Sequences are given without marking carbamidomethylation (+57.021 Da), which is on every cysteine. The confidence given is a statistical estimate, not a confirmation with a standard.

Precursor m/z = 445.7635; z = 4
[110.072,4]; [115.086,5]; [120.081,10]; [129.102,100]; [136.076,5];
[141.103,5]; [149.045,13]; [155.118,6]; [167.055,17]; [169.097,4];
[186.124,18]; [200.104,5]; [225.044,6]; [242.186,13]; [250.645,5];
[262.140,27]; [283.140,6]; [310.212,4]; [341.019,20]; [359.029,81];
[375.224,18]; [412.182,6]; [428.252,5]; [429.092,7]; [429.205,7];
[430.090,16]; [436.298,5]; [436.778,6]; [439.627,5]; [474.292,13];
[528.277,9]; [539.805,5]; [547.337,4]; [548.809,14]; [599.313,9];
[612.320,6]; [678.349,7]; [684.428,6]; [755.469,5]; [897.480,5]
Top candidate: NGKEVAAQVKAPLVLKD (99%)
Monoisotopic mass: 1779.0254 Da; Error: -0.3 ppm; Matched intensity: 28%; Cleavages seen: 9 of 16; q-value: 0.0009; Taxon: Homo sapiens; Precursor neutral mass: 1779.025 Da; Order not shown by the fragments: N1-E4, A7-V9, P12-L13, K16-D17
Fragment assignments: 262.140 is y2, 375.224 is y3, 474.292 is y4, 684.428 is y6, 755.469 is y7, 429.205 is b4, 528.277 is b5, 599.313 is b6, 897.480 is b9, 548.809 is b11²⁺, 547.337 is y10-NH3²⁺, 283.140 is b3-NH3, 412.182 is b4-NH3, 539.805 is b11-H2O²⁺, 310.212 is internal PLV, 428.252 is internal KEVA

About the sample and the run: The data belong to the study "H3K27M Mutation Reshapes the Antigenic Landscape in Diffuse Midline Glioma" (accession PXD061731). Biological source: Homo sapiens. Experimental condition: strain: BT245; material: cells; genotype: H3K27M knockout (mutant H3F3A allele disrupted); health: diffuse midline glioma, H3K27-altered; treatment: untreated; medium: tumour stem medium; extract: HLA class I immunoprecipitation (W6/32). The peptides were analyzed without enzymatic digestion. How were the spectra acquired? On Orbitrap Exploris 480, using HCD.